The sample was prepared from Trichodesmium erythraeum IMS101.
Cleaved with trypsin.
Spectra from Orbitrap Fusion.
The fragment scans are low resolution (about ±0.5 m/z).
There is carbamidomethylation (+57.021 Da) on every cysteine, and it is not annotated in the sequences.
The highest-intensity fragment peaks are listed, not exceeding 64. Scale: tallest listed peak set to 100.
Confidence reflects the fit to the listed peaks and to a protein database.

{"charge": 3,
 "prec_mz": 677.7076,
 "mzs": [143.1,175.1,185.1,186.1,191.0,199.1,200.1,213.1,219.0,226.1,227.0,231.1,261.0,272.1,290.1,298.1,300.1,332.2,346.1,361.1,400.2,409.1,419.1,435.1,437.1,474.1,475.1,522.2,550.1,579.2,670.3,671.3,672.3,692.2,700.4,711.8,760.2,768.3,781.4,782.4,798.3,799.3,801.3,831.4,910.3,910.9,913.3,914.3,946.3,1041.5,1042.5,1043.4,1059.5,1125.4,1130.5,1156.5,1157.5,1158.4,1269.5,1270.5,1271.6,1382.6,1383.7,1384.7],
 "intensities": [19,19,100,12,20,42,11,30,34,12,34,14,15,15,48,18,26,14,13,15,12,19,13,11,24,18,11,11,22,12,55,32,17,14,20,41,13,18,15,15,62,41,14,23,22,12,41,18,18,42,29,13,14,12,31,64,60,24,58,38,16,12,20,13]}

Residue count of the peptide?
It has 17 residues.

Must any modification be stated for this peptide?
Modifications to report: none.

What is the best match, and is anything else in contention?
LVSMAFLIDKDQPVIWR, 99%

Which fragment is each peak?
y(1) at 175.1 | y(2) at 361.1 | y(3) at 474.1 | y(5) at 670.3 | y(6) at 798.3 | y(7) at 913.3 | y(8) at 1041.5 | y(9) at 1156.5 | y(9)++ at 579.2 | y(10) at 1269.5 | y(11) at 1382.6 | y(11)++ at 692.2 | y(13)++ at 801.3 | y(15)++ at 910.3 | b(2) at 213.1 | b(3) at 300.1 | y(6)-NH3 at 781.4 | a(2) at 185.1 | a(3) at 272.1 | y(6) M+1 at 799.3 | y(7) M+1 at 914.3 | y(8) M+1 at 1042.5 | y(10) M+1 at 1270.5

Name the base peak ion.
mz=185.1; ion=a(2); description=the first 2 residues (LV), charge 1+, minus CO

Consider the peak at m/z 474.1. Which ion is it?
The ion observed at m/z 474.1 is y(3). It represents the last 3 residues (IWR), charge 1+.

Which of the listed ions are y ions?
y1, y2, y3, y5, y6, y7, y8, y9, y10, y11, y13 and y15.

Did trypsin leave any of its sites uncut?
Missed sites: 1, after K10.